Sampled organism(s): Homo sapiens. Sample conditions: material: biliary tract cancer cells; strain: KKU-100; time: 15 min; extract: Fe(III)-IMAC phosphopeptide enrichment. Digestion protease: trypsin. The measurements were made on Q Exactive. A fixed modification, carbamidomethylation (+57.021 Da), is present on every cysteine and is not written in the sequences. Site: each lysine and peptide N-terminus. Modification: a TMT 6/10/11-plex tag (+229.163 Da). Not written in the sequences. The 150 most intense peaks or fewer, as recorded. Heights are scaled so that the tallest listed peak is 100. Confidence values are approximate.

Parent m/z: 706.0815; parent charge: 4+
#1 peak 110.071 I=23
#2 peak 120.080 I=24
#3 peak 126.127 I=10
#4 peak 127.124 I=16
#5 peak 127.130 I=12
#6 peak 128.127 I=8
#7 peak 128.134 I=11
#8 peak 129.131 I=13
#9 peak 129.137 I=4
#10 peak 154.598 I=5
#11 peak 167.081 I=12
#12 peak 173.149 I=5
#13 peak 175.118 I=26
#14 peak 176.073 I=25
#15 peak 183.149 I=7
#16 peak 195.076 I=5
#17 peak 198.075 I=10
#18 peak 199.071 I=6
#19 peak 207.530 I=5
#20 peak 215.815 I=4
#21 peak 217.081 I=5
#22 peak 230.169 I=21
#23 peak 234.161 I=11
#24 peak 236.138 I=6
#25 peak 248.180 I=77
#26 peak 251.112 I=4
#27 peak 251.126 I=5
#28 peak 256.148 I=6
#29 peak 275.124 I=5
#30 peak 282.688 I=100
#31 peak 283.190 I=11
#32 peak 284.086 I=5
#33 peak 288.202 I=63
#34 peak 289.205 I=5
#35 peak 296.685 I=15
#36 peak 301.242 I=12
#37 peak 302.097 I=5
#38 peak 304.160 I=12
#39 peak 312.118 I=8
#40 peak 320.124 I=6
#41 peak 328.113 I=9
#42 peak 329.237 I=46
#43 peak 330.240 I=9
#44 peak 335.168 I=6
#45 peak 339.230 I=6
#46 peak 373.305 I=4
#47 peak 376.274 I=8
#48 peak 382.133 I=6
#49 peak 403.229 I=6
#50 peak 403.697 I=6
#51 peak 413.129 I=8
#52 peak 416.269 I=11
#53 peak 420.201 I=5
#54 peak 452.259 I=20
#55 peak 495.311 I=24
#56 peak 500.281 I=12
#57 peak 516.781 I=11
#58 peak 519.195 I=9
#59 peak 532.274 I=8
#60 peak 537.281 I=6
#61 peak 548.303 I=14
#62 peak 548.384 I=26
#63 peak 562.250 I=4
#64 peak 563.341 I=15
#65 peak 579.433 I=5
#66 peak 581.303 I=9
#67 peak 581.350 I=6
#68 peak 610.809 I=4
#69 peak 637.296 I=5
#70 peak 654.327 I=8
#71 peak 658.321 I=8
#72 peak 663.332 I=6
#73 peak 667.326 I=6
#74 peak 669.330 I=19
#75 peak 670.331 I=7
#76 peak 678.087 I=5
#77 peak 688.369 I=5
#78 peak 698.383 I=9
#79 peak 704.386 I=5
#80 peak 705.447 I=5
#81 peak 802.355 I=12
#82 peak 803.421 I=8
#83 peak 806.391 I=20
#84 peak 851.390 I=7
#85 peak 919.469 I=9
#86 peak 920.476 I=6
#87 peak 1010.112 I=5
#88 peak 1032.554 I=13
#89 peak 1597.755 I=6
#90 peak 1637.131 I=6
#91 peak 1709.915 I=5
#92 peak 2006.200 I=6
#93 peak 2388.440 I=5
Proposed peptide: VPS(ph)PLT(ph)DEEGDFILIHHEDLR (0.99)
Modifications: phosphorylation on S3 and phosphorylation on T6
Chemical formula: C116[13C]4H188N29[15N]O44P2
Calculated mass: 2820.2975 Da
Bond coverage: 10 of 20
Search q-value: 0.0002
From protein: Coiled-coil and C2 domain-containing protein 1B (CC2D1B, Q5T0F9)
Organism: Homo sapiens
Neutral mass: 2820.297 Da
Residues the ladder does not order: P2-L5, T6-I13
Peaks accounted for: imm. H 110.071, imm. F 120.080, reporter ion 126.127, reporter ion 127.124, reporter ion 127.130, reporter ion 128.127, reporter ion 128.134, reporter ion 129.131, reporter ion 129.137, y1 175.118, whole tag 230.169, EGD-H2O internal 284.086, y2 288.202, y2 iso1 289.205, a1 301.242, EGD internal 302.097, GDF internal 320.124, b1 329.237, b1 iso1 330.240, y5++ 335.168, HED internal 382.133, y3 403.229, y6++ 403.697, b3-H3PO4 495.311, y8++ 516.781, HHED internal 519.195, y4 532.274, y5 669.330, y5 iso1 670.331, b5 803.421, y6 806.391, y7 919.469, y7 iso1 920.476, y8 1032.554